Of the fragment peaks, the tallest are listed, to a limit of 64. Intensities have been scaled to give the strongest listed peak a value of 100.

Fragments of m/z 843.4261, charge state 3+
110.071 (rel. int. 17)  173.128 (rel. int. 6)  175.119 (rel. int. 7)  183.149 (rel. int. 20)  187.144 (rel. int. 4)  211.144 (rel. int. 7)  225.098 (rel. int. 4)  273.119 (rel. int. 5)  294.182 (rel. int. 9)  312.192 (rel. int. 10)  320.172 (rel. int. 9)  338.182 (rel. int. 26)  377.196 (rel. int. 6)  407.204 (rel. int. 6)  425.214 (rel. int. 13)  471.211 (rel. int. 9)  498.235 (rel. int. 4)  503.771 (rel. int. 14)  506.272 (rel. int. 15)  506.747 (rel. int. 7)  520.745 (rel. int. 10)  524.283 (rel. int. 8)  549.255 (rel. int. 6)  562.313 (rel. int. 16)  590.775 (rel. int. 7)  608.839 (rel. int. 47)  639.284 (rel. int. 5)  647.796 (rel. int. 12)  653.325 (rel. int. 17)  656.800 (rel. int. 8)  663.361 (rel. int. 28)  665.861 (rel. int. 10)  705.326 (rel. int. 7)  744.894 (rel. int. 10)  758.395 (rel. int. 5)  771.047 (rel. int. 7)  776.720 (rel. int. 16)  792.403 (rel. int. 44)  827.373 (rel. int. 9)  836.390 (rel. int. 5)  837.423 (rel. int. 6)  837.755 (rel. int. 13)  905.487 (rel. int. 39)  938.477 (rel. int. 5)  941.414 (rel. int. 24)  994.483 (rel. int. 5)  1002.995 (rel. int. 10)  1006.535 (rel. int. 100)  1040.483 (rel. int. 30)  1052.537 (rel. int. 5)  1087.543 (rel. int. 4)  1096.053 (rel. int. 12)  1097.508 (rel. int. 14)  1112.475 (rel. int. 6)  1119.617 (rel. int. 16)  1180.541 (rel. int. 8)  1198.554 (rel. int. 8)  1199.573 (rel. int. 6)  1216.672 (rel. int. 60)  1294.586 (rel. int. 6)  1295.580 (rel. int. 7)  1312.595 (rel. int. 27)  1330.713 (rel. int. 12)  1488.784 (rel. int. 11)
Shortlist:
1. SIHSVEC[+71.0371]NVGTNPITIETGKMAR [0.90]
PTMs: propionamide on C7 | Chemical formula: C105H178N32O36S2 | Calculated monoisotopic mass: 2527.2523 Da | Explained intensity: 94% | Backbone bonds with an ion: 19 of 22 | Measured neutral mass: 2527.256 Da | Residues the ladder does not order: S1-I2, G19-K20, M21-A22
Fragment matches: Imm-H at 110.07 | a(2) at 173.13 | y(1) at 175.12 | int(PI-CO) at 183.15 | int(PI) at 211.14 | int(HS) at 225.10 | int(GTN) at 273.12 | int(PIT-H2O) at 294.18 | int(PIT) at 312.19 | b(3)-H2O at 320.17 | b(3) at 338.18 | y(3) at 377.20 | b(4)-H2O at 407.20 | b(4) at 425.21 | b(8)++ at 471.21 | y(9)++ at 503.77 | b(5)-H2O at 506.27 | b(9)++ at 520.75 | b(5) at 524.28 | b(10)++ at 549.26 | y(5) at 562.31 | b(11)-H2O++ at 590.78 | y(11)++ at 608.84 | b(12)-H2O++ at 647.80 | b(6) at 653.33 | b(12)++ at 656.80 | y(6) at 663.36 | y(12)++ at 665.86 | b(13)++ at 705.33 | y(14)++ at 744.89 | y(21)+++ at 776.72 | y(7) at 792.40 | b(7) at 827.37 | p-H2O+++ at 837.42 | p-NH3+++ at 837.76 | y(8) at 905.49 | y(17)++ at 938.48 | b(8) at 941.41 | y(18)-NH3++ at 994.48 | y(18)++ at 1003.00 | y(9) at 1006.54 | b(9) at 1040.48 | y(19)++ at 1052.54 | y(20)++ at 1096.05 | b(10) at 1097.51 | y(10) at 1119.62 | b(11)-H2O at 1180.54 | b(11) at 1198.55 | y(11) at 1216.67 | b(12)-H2O at 1294.59 | b(12)-NH3 at 1295.58 | b(12) at 1312.60 | y(12) at 1330.71 | y(14) at 1488.78

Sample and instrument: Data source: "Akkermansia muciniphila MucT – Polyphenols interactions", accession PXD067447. Source species: Akkermansia muciniphila ATCC BAA-835. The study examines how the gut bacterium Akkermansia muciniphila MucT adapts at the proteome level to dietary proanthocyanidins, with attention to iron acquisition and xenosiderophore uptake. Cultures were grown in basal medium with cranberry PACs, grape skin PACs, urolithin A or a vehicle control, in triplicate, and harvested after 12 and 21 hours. Conditions of this sample: strain: MucT (ATCC BAA-835); material: cells; medium: basal medium; treatment: vehicle control; time: 21 h. Digest: trypsin. Precursors were fragmented using HCD; instrument: Orbitrap Exploris 480.